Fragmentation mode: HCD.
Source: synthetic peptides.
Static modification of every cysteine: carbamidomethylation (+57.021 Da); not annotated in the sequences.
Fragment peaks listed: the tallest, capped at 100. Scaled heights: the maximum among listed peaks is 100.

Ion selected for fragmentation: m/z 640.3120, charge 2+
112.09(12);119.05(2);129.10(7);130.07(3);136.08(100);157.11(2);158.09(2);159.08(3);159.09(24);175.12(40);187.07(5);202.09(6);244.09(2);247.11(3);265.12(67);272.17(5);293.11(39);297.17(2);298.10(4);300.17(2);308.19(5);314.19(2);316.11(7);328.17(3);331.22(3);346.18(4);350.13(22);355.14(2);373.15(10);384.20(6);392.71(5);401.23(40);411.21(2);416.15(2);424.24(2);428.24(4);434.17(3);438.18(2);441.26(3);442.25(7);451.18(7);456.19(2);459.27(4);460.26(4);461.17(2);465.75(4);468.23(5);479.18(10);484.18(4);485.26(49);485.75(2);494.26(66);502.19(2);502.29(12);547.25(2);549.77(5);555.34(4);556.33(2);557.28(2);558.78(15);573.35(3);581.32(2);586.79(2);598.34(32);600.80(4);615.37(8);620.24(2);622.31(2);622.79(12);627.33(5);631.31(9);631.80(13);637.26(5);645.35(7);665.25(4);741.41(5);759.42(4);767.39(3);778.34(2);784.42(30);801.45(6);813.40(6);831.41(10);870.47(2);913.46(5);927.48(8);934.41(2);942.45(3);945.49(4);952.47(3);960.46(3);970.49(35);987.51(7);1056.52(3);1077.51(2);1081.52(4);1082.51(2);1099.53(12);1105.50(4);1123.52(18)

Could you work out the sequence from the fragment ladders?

The 2+ precursor ion, m/z 640.3120, has neutral mass 1278.609 Da.

y ions, from the C-terminus, starting at water plus a proton (19.018):
y1 175.12: +156.10 = R
y2 331.22: +156.10 = R
y4 502.29: +171.07 = tentatively G + N, order unknown
y5 615.37: +113.08 = L/I
y6 801.45: +186.08 = W
y(n) 987.51: +186.06 = tentatively W, or A + D, or E + G, order unknown
The gap from the last y ion to the whole peptide (MH+) is 292.11, which corresponds to tentatively E + Y, order unknown

b series, reading in from the N-terminus, initial value a proton (1.007):
b2 293.11: +292.10 = tentatively E + Y, order unknown
b3 350.13: +57.02 = G
b4 479.18: +129.05 = E
b5 665.25: +186.07 = W
b6 778.34: +113.09 = L/I

These singly charged ions give only part of the sequence: [292.10 Da]GEWL[171.07 Da]RR. Leu and Ile weigh the same, so both are written L.

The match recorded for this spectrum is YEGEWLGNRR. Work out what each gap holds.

292.10 = YE (calculated 292.106)
171.07 = GN (calculated 171.064)
Calculated mass 1278.611 Da; observed 1278.609 Da.

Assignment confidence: near certain, 99%
Fragment ions: y1 (175.12); y2 (331.22); y4 (502.29); y5 (615.37); y5++ (308.19); y6 (801.45); y6++ (401.23); y7++ (465.75); y8 (987.51); y8++ (494.26); y9++ (558.78); b2 (293.11); b3 (350.13); b4 (479.18); b5 (665.25); b6 (778.34); y1-H2O (157.11); y1-NH3 (158.09); y2-NH3 (314.19); y3-NH3 (428.24); y4-NH3 (485.26); y5-NH3 (598.34); y6-NH3 (784.42); y6-NH3++ (392.71); y7-NH3 (913.46); y8-NH3 (970.49); y8-NH3++ (485.75); y9-NH3 (1099.53); y9-H2O++ (549.77); b4-H2O (461.17); a2 (265.12); a4 (451.18); a5 (637.26); precursor-H2O++ (631.31); precursor-NH3++ (631.80); internal-EG-CO (159.08); internal-EG (187.07); internal-EGE-H2O (298.10); internal-EGE (316.11); internal-GNR (328.17); internal-GEW-H2O (355.14); internal-GEW (373.15); internal-EGEW (502.19); imm R-NH3 (112.09); imm Y (136.08); imm W (159.09)